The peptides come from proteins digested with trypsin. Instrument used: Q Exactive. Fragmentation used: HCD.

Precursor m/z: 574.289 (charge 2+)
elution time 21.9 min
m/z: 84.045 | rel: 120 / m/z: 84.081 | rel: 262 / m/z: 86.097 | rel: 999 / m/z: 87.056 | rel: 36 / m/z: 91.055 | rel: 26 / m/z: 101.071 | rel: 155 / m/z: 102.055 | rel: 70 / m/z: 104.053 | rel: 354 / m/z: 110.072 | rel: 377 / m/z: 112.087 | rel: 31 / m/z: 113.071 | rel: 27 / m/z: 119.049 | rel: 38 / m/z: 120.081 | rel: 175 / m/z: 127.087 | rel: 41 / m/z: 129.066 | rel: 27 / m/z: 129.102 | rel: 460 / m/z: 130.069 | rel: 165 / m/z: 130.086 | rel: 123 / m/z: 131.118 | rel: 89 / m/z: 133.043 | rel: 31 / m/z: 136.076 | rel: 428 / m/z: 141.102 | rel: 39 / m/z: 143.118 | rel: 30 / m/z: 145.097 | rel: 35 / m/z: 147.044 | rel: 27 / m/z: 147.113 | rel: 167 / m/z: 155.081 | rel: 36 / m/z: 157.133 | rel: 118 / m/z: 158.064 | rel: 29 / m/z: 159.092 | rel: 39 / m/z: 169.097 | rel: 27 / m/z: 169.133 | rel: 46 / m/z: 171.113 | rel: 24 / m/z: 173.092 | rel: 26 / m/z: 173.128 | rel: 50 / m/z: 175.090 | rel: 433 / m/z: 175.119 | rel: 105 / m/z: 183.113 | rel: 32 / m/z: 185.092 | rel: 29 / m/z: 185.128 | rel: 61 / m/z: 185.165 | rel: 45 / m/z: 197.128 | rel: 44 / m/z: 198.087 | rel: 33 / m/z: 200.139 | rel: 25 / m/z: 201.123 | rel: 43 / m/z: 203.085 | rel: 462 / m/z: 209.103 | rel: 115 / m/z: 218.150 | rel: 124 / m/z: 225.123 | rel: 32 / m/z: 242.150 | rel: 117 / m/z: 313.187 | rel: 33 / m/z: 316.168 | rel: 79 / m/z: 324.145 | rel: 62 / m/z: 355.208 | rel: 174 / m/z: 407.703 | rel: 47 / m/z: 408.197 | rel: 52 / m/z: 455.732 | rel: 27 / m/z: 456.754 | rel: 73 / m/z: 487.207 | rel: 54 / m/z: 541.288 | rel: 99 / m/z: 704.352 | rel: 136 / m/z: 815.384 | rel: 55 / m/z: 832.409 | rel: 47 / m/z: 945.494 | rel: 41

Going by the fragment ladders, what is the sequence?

Precursor record: m/z 574.289 | charge 2+ | neutral mass 1146.563 Da.

Stepping through the y ions from the C-terminus, beginning from water plus a proton (19.018):
y1 147.113: +128.095 = K
y2 218.150: +71.037 = A
y3 355.208: +137.058 = H
y4 541.288: +186.080 = W
y5 704.352: +163.064 = Y
y6 832.409: +128.057 = Q
y7 945.494: +113.085 = L/I
Subtracting the last y ion from MH+: 202.08 = a gap (could be A + M, or D + S, or T + T, in either order)

Reading the b ions from the N-terminus, with a proton (1.007) as the start:
b2 203.085: +202.078 = a gap (could be A + M, or D + S, or T + T, in either order)
b3 316.168: +113.083 = L/I

Putting the steps together: {202.078}LQYWHAK. This is not a full sequence. L stands for leucine or isoleucine, which have the same mass.

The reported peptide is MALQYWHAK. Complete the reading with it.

202.078 = MA (calculated 202.078)
Calculated mass 1146.564 Da; observed 1146.563 Da.

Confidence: 99%
Annotation: 84.05 [Q-NH3 immonium], 84.08 [K-NH3 immonium], 86.10 [L/I immonium], 101.07 [Q immonium], 104.05 [M immonium], 110.07 [H immonium], 129.10 [y1-H2O], 130.09 [y1-NH3], 136.08 [Y immonium], 147.11 [y1], 157.13 [int(AL-CO)], 159.09 [W immonium], 175.09 [a2], 185.13 [int(AL)], 200.14 [y2-H2O], 201.12 [y2-NH3], 203.09 [b2], 209.10 [int(HA)], 218.15 [y2], 242.15 [int(LQ)], 313.19 [int(ALQ)], 316.17 [b3], 324.15 [int(WH)], 355.21 [y3], 408.20 [y6-NH3 2+], 487.21 [int(YWH)], 541.29 [y4], 704.35 [y5], 815.38 [y6-NH3], 832.41 [y6], 945.49 [y7]